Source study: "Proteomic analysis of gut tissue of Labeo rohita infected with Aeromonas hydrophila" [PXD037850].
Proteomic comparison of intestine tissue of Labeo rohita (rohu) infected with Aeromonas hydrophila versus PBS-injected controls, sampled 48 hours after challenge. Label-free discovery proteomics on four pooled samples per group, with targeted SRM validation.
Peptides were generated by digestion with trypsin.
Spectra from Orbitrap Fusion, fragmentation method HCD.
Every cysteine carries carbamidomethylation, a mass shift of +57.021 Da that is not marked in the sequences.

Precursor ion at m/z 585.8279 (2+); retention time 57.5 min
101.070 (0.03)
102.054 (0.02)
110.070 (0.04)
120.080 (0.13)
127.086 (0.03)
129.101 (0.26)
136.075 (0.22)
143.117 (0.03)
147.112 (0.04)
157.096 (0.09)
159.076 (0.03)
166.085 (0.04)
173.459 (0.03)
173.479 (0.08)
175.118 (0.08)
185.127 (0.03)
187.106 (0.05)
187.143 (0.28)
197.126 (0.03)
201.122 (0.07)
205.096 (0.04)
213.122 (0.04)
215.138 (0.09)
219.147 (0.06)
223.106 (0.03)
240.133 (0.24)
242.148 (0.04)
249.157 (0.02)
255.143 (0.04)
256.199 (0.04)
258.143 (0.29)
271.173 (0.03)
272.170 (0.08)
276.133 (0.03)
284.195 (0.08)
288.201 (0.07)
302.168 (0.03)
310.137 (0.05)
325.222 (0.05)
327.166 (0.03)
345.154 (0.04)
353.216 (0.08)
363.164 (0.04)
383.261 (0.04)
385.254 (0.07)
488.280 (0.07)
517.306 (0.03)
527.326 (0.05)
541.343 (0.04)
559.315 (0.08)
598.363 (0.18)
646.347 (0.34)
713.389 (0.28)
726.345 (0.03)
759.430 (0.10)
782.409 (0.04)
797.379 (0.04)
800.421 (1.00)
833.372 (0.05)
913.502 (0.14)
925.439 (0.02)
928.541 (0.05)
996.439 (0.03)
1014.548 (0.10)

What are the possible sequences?
GVTISN[+0.9840]GGVLPR (99%)

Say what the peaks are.
y1 175.12, y2 272.17, y3 385.25, y5 541.34, y6 598.36, y7 713.39, y8 800.42, y9 913.50, y10 1014.55, b2 157.10, b3 258.14, y2-NH3 255.14, y8-H2O 782.41, b3-H2O 240.13, b4-H2O 353.22, a2 129.10, TI-CO internal 187.14, TI-H2O internal 197.13, VT internal 201.12, TI internal 215.14, TIS internal 302.17